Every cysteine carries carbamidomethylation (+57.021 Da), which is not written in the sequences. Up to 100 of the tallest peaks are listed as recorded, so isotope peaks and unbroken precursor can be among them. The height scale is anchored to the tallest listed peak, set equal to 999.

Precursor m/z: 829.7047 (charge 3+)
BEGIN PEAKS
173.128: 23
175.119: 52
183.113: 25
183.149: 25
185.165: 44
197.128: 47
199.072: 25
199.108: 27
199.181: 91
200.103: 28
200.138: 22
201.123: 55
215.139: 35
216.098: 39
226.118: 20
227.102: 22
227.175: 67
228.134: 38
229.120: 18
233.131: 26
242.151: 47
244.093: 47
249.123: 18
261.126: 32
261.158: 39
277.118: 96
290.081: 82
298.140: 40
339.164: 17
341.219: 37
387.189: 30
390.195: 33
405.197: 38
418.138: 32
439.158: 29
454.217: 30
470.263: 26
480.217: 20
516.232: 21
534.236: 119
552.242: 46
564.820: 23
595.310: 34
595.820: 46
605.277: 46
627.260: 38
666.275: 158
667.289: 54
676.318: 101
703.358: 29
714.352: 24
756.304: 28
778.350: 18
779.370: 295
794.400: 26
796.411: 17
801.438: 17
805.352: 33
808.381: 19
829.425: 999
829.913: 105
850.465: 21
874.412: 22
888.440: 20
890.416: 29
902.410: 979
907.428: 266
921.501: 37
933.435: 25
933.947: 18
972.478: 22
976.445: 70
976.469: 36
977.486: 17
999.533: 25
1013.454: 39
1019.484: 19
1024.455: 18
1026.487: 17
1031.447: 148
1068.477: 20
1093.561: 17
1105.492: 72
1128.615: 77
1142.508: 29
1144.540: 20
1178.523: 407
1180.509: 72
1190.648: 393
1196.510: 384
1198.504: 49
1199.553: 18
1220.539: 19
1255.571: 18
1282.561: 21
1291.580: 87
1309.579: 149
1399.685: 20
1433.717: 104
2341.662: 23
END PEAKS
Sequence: (carb)-EEHLNIQCEIFEPEAAEEEK (confidence 85%)
Calculated mass: 2486.0907 Da
Precursor error: +0.6 ppm
Intensity explained: 53%
Cleavages seen: 14 of 19
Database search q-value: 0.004
From protein: Fetuin B (fetub, E7FE90)
Position in protein: 246-265
Protein's organism: Danio rerio
Residues whose order the peaks leave open: E1-H3, C8-E9, E18-K20
Fragment matches: 902.410 is y8, 1178.523 is y10, 1196.510 is b9, 779.370 is b6, 907.428 is b7, 666.275 is b5, 1309.579 is b10, 1031.447 is y9, 534.236 is y4, 676.318 is y6, 277.118 is internal FE, 1291.580 is y11, 290.081 is internal CE, 242.151 is internal IQ, 605.277 is y5, 552.242 is b4, 298.140 is internal PEA, 1013.454 is y9-H2O, 261.158 is internal IF, 228.134 is internal LN, 627.260 is internal PEAAEE, 405.197 is y3, 341.219 is internal LNI, 390.195 is b6^2, 805.352 is y7, 418.138 is internal QCE, 454.217 is b7^2, 387.189 is y3-H2O, 890.416 is b7-NH3, 439.158 is b3, 199.108 is internal EP-CO, 200.138 is internal LN-CO, 227.102 is internal EP, 516.232 is y9^2, 249.123 is internal FE-CO

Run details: In terms of species, the sample is from Danio rerio. Recorded for this sample: material: regenerating mandible tissue. Digestion of the proteins employed trypsin. Measured on Q Exactive HF. Charge deconvolution was applied to those fragments whose charge was readable.